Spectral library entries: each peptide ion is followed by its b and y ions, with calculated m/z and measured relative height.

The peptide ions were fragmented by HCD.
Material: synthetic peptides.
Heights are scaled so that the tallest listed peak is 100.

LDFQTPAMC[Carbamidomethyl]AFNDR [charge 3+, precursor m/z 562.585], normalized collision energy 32
175.12, int 35 y1; 229.12, int 17 b2; 276.13, int 10 y4^2; 290.15, int 6 y2; 311.65, int 1 y5^2
376.19, int 2 b3; 391.67, int 13 y6^2; 404.19, int 36 y3; 457.19, int 3 y7^2; 504.25, int 5 b4
541.23, int 6 y9^2; 551.26, int 89 y4; 622.29, int 100 y5; 702.35, int 1 b6; 773.38, int 9 b7
782.33, int 82 y6; 904.42, int 50 b8; 913.37, int 22 y7; 984.40, int 13 y8; 1081.46, int 9 y9
1182.50, int 1 y10

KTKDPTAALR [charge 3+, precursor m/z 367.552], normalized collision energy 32
175.12, int 51 y1; 230.15, int 12 b2; 237.14, int 3 b4^2; 285.67, int 2 b5^2; 288.20, int 16 y2
314.69, int 6 y6^2; 359.24, int 47 y3; 430.28, int 100 y4; 436.25, int 2 y8^2; 473.27, int 7 b4
531.32, int 35 y5; 628.38, int 46 y6; 743.40, int 12 y7

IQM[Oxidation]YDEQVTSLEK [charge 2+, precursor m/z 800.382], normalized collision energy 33
147.11, int 21 y1; 242.15, int 100 b2; 276.16, int 26 y2; 389.19, int 24 b3; 389.24, int 16 y3
476.27, int 42 y4; 552.25, int 3 b4; 577.32, int 71 y5; 606.29, int 1 y10^2; 667.28, int 2 b5
676.39, int 31 y6; 679.81, int 4 y11^2; 743.84, int 5 y12^2; 796.32, int 3 b6; 804.45, int 20 y7
924.38, int 5 b7; 933.49, int 32 y8; 1023.45, int 2 b8; 1048.52, int 45 y9; 1211.58, int 54 y10
1358.61, int 45 y11

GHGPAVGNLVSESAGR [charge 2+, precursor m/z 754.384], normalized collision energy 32
175.12, int 20 y1; 195.09, int 79 b2; 252.11, int 43 b3; 390.21, int 7 y4; 420.20, int 6 b5
519.27, int 20 b6; 606.28, int 21 y6; 628.83, int 6 y13^2; 657.34, int 9 y14^2; 705.35, int 27 y7
725.87, int 14 y15^2; 803.42, int 6 b9; 818.44, int 10 y8; 902.48, int 4 b10; 932.48, int 16 y9
989.50, int 100 y10; 989.52, int 100 b11; 1088.57, int 23 y11; 1159.61, int 10 y12; 1256.66, int 44 y13
1313.68, int 92 y14

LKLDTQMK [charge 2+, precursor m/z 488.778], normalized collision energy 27
147.11, int 4 y1; 242.19, int 24 b2; 278.15, int 4 y2; 350.21, int 1 b6^2; 355.27, int 6 b3
368.19, int 1 y6^2; 406.21, int 1 y3; 432.24, int 51 y7^2; 470.30, int 3 b4; 507.26, int 13 y4
571.34, int 1 b5; 622.29, int 19 y5; 699.40, int 1 b6; 735.37, int 100 y6; 830.44, int 2 b7
863.47, int 5 y7